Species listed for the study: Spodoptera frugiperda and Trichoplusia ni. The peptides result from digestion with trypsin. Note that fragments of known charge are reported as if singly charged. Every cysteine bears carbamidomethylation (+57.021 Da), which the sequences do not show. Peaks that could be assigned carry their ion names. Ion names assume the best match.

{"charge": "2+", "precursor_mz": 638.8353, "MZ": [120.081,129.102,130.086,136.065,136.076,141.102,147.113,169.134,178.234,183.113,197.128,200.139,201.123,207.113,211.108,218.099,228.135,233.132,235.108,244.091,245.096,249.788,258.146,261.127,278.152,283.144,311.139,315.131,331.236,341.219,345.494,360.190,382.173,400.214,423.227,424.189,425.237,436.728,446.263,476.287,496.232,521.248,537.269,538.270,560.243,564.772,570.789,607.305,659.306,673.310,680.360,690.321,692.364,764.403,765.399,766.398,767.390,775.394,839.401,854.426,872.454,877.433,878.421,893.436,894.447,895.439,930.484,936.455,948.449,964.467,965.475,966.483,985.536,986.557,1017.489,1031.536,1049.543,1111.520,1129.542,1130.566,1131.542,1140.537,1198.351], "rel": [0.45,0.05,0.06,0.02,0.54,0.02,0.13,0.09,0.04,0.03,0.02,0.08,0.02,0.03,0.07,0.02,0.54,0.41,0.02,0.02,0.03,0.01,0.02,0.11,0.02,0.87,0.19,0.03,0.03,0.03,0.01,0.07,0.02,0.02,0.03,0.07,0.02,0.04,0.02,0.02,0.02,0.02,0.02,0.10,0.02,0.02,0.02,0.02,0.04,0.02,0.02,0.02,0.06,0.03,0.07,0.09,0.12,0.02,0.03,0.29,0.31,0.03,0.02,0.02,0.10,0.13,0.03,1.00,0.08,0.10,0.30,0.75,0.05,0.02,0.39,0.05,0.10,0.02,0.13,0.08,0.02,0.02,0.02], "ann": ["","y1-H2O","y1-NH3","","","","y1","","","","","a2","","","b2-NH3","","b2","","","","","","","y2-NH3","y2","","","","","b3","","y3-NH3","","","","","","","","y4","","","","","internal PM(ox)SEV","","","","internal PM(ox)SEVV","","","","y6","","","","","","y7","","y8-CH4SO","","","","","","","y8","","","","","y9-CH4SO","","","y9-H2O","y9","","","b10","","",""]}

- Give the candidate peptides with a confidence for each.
  LNLPM(ox)SEVVMK
Probability correct: 99%